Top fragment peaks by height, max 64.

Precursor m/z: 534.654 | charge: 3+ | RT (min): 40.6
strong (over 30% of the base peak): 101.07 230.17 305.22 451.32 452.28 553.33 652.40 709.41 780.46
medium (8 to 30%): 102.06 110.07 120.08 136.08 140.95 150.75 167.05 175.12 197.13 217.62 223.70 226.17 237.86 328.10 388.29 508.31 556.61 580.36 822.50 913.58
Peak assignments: 451.32 y1, 580.36 y2, 709.41 y3, 822.50 y4, 452.28 b1, 553.33 b2, 652.40 b3, 780.46 b4, 101.07 immonium Q, 102.06 immonium E, 120.08 immonium F, 305.22 whole tag
What it could be:
1. [+304.2071]-FTVQIEEK[+304.2071] (prob. 99%)
Modified residues: a TMTpro tag on the N-terminus and a TMTpro tag on K8
Elemental formula: C61[13C]14H122N12[15N]4O21
Monoisotopic mass: 1600.9322 Da
Explained intensity: 60%
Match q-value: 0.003
Protein match: Vacuolar protein sorting 13D (Vps13d, B1ART2)
Position in protein: 3939-3946
Observed mass: 1600.940 Da
Order not shown by the fragments: none

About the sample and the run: Organism of origin: Mus musculus. Recorded for this sample: material: medial prefrontal cortex. The digestion used trypsin. Tandem mass spectra were obtained on Orbitrap Fusion Lumos.